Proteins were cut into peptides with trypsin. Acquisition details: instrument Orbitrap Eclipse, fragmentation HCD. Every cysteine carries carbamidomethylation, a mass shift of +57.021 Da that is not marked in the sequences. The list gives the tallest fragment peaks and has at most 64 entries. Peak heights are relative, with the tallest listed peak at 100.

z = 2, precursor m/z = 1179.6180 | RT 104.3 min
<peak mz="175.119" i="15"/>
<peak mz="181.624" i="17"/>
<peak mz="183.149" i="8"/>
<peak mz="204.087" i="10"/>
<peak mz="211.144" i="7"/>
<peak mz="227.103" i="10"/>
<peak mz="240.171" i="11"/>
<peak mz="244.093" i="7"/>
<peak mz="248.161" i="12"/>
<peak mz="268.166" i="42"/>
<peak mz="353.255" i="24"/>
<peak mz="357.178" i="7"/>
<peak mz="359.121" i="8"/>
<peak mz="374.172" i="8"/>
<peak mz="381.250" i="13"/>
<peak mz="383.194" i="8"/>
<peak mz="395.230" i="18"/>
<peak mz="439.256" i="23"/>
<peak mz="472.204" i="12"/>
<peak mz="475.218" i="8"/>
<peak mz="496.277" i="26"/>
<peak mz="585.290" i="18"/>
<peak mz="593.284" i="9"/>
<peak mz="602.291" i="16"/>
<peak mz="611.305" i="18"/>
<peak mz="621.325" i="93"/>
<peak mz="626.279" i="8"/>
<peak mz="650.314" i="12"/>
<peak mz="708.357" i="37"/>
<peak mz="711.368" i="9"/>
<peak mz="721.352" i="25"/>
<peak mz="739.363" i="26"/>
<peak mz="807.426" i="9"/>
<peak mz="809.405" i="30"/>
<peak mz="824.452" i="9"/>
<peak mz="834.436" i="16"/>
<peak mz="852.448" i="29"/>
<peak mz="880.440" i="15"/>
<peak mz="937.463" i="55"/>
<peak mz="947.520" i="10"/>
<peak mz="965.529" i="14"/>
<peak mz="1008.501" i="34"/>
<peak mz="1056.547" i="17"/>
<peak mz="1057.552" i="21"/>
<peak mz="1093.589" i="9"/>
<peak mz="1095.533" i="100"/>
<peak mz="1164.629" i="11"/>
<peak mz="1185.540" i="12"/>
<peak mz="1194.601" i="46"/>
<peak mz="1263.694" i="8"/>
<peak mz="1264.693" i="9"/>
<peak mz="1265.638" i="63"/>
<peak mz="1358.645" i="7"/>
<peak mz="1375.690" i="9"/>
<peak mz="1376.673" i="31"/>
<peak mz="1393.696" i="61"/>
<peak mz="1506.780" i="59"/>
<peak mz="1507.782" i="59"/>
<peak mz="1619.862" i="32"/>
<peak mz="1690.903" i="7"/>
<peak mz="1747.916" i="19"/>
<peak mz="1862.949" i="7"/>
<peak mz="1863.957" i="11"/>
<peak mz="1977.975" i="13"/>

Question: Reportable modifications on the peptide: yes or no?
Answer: The answer is no.

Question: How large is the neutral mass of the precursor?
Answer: 2357.221 Da, which is the difference m/z − 1.00728 multiplied by 2.

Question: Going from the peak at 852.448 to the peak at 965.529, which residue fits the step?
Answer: The observed gap, 113.081, agrees with the residue mass of leucine or isoleucine (L/I), 113.084.

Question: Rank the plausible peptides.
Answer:
1) GPLLDDGALLQAVSAGATSPEFTK, probability 0.99

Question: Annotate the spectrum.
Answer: internal-PL-CO 183.149; internal-PL 211.144; internal-PE 227.103; a3 240.171; internal-DGA 244.093; y2 248.161; b3 268.166; a4 353.255; internal-DGAL 357.178; internal-DDGA 359.121; internal-PEF 374.172; b4 381.250; y3 395.230; internal-PLLD 439.256; internal-PEFT 475.218; b5 496.277; b6 611.305; y5 621.325; b7-H2O 650.314; y6 708.357; a8 711.368; b8-H2O 721.352; b8 739.363; y7 809.405; a9 824.452; b9-H2O 834.436; b9 852.448; y8 880.440; y9 937.463; b10-H2O 947.520; b10 965.529; y10 1008.501; b11 1093.589; y11 1095.533; b12 1164.629; y12 1194.601; b13 1263.694; b13 isotope 1264.693; y13 1265.638; y14-H2O 1375.690; y14-NH3 1376.673; y14 1393.696; y15 1506.780; y15 isotope 1507.782; y16 1619.862; y17 1690.903; y18 1747.916; y19 1862.949; y19 isotope 1863.957; y20 1977.975

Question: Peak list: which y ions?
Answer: y2, y3, y5, y6, y7, y8, y9, y10, y11, y12, y13, y14, y15, y16, y17, y18, y19 and y20.